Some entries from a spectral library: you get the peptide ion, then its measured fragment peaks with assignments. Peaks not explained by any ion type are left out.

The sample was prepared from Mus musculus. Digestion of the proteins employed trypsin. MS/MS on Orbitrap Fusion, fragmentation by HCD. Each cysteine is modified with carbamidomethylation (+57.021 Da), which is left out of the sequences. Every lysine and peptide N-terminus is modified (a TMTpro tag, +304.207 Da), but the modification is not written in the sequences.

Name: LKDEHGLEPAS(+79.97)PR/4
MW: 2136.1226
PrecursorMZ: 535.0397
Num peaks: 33
110.071 72 imm(H)
143.118 10 GL-CO internal
171.113 6 GL internal
175.119 18 y1
195.088 3 HG internal
249.098 5 EH-H2O internal
254.162 3 y2-H2O
255.145 12 y2-NH3
267.109 11 EH internal
272.172 89 y2
304.135 6 y5(2+)
324.131 4 EHG internal
341.194 6 y3-H3PO4
411.248 42 b5(3+)
412.228 8 y4-H3PO4
430.255 78 b6(3+)
437.215 4 EHGL internal
467.950 13 b7(3+)
473.250 5 y9-H3PO4(2+)
483.318 62 b3(2+)
509.284 80 y5-H3PO4
510.545 7 parent-H3PO4(4+)
510.795 6 parent-H3PO4(4+) iso1
510.965 17 b8(3+)
511.297 21 b8(3+) iso1
547.839 100 b4(2+)
607.262 10 y5
616.370 9 b5(2+)
638.326 16 y6-H3PO4
644.879 16 b6(2+)
751.409 11 y7-H3PO4
765.944 12 b8(2+)
808.431 27 y8-H3PO4
Match confidence: firm, 99%

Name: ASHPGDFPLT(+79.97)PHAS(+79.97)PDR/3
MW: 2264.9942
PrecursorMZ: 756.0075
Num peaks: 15
110.071 32 imm(H)
175.119 38 y1
270.108 34 PGD internal
300.675 16 b3(2+)
305.214 20 intact tag
376.252 21 b1
387.200 32 y3
435.225 84 b6(2+)
463.284 33 b2
508.758 37 b7(2+)
572.346 35 a3
600.342 100 b3
655.346 32 b10-H3PO4(2+)
761.370 64 y7-H3PO4
869.443 18 b6
Match confidence: firm, 99%

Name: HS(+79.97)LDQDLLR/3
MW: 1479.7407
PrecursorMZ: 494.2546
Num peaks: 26
110.071 43 imm(H)
158.092 19 y1-NH3
175.119 72 y1
221.640 67 b1(2+)
244.093 8 DQ internal
256.151 90 b2-H3PO4(2+)
271.177 15 y2-NH3
288.202 15 y2
305.139 23 b2(2+)
305.214 26 intact tag
312.693 28 b3-H3PO4(2+)
370.206 100 b4-H3PO4(2+)
401.287 82 y3
414.279 18 a1
434.235 11 b5-H3PO4(2+)
442.274 31 b1
461.595 97 parent-H3PO4(3+)
491.750 47 b6-H3PO4(2+)
511.297 35 b2-H3PO4
516.315 47 y4
624.381 8 b3-H3PO4
627.347 38 y5-NH3
644.373 87 y5
739.408 15 b4-H3PO4
759.399 68 y6
941.507 12 y8-H3PO4
Match confidence: firm, 99%

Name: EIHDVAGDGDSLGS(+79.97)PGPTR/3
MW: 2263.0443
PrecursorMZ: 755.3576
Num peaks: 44
110.071 21 imm(H)
175.119 3 y1
253.093 5 HD internal
305.214 2 intact tag
342.704 23 b3(2+)
366.177 2 IHD internal
373.220 2 y3
391.213 2 b4-H2O(2+)
400.217 100 b4(2+)
434.258 14 b1
449.752 17 b5(2+)
485.270 8 b6(2+)
513.783 2 b7(2+)
519.346 2 a2
527.294 29 y5
547.341 22 b2
571.295 7 b8(2+)
596.315 2 y6-H3PO4
599.806 2 b9(2+)
653.337 10 y7-H3PO4
656.400 2 a3
657.319 6 b10(2+)
684.403 4 b3
691.829 3 b11-H2O(2+)
692.332 3 b11-H2O(2+) iso1
700.836 3 b11(2+)
722.702 1 parent-H3PO4(3+)
751.314 2 y7
766.423 3 y8-H3PO4
799.428 6 b4
820.400 2 b14-H3PO4(2+)
853.452 8 y9-H3PO4
898.497 2 b5
951.429 2 y9
968.479 2 y10-H3PO4
1025.503 9 y11-H3PO4
1123.489 3 y11
1140.528 4 y12-H3PO4
1197.551 13 y13-H3PO4
1268.587 13 y14-H3PO4
1366.562 2 y14
1367.666 3 y15-H3PO4
1482.674 2 y16-H3PO4
1483.685 2 y16-H3PO4 iso1
Match confidence: firm, 99%